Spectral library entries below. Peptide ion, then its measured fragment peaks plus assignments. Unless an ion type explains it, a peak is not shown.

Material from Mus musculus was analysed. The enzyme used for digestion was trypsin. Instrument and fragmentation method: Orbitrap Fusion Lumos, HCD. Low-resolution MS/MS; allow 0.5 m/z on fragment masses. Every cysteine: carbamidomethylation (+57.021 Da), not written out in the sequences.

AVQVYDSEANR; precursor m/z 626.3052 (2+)
> 136.23|41 Imm-Y
> 143.20|61 a2
> 171.07|49 b2
> 175.22|16 y1
> 289.27|9 y2
> 299.39|100 b3
> 360.37|22 y3
> 398.38|20 b4
> 489.35|24 y4
> 541.50|24 y9++
> 576.41|78 y5
> 691.21|65 y6
> 692.30|22 y6 iso1
> 854.29|27 y7
> 855.14|17 y7 iso1
Conf.: 99%